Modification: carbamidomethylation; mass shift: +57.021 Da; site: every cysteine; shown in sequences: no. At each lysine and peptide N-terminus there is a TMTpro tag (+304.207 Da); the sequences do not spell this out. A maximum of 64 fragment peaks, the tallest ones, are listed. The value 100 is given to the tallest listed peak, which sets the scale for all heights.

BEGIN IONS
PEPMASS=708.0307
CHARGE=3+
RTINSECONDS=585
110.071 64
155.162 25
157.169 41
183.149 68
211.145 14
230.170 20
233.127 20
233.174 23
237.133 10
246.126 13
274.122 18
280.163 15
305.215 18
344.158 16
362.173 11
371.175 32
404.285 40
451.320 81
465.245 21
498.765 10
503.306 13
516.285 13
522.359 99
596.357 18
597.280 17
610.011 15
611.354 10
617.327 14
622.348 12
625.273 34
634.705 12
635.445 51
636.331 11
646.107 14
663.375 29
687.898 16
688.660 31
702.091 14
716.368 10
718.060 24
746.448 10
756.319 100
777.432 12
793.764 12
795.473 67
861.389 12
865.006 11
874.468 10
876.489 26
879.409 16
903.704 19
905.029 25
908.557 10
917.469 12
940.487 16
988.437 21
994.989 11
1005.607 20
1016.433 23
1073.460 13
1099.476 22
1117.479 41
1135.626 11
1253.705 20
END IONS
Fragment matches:
451.320: y1 +K
522.359: y2 +A
635.445: y3 +I
795.473: y4 +C
908.557: y5 +I
1005.607: y6 +P
503.306: y6++
465.245: b1 +C
625.273: b2 +C
756.319: b3 +M
1016.433: b5 +PY
1117.479: b6 +T
1099.476: b6-H2O
597.280: a2
988.437: a5
344.158: internal PYT-H2O
362.173: internal PYT
371.175: internal PIC
305.215: cleaved tag
First choice: CCMPYTPICIAK (confidence 99%)
Modifications: only the fixed ones
Monoisotopic mass: 2121.0740 Da
Precursor mass error: -1.8 ppm
Bond coverage: 10 of 11
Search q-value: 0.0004
Protein: Xaa-Pro aminopeptidase 1 (XPNPEP1, Q9NQW7)
Protein positions: 308-319
Organism: Homo sapiens
Stretches of unproven order: P4-Y5

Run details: Organism: Homo sapiens. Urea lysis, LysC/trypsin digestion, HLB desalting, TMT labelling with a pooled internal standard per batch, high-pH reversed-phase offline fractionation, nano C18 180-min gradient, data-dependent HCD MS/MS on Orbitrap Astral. The sample: run type: fraction series; material: spinal cord tissue; extract: high-pH reversed-phase peptide fraction; fraction: 23. enzyme=trypsin. Note that the data were acquired on Orbitrap Astral with HCD fragmentation.